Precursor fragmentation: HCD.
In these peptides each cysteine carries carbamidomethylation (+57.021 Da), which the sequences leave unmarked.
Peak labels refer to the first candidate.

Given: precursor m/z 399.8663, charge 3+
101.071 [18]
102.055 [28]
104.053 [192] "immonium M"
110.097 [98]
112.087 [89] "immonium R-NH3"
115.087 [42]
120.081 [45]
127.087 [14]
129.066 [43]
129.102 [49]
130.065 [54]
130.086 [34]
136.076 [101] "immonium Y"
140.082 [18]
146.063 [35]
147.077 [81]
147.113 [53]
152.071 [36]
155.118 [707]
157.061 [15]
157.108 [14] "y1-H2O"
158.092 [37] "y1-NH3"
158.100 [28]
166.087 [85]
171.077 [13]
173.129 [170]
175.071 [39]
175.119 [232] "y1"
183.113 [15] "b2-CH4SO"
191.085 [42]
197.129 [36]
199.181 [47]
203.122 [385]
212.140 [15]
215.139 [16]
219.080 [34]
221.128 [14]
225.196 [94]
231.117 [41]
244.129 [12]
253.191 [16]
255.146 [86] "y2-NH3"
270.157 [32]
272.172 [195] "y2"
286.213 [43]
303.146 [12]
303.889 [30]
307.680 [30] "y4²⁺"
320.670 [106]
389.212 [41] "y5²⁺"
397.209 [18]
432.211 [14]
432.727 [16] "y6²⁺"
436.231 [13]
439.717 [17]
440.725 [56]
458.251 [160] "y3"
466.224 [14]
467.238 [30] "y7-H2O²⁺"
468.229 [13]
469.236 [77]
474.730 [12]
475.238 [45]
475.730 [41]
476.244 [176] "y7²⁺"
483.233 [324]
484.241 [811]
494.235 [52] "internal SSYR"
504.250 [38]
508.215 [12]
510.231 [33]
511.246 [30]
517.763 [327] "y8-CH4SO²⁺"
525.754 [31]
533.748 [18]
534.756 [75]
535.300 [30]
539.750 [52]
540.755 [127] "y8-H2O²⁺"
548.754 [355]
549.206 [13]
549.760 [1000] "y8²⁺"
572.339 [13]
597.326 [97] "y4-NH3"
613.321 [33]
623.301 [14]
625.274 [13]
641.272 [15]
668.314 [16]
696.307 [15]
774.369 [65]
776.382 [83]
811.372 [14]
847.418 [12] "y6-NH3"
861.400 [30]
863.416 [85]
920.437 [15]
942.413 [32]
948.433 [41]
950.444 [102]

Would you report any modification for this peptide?
Yes - oxidation on M2.

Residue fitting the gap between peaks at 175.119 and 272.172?
The distance between the peaks is 97.053, which fits the residue mass of proline (P), 97.053.

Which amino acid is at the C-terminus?
Arginine [R].

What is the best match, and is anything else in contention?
{"VM(+15.99)SSYRWPR": "fairly high"}

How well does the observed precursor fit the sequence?
The expected m/z is 399.8660, making the error +0.8 ppm.

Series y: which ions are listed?
y1, y2, y3, y4, y5, y6, y7 and y8.

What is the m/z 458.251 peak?
Peak m/z 458.251 -> y3: the last 3 residues (WPR), charge 1+.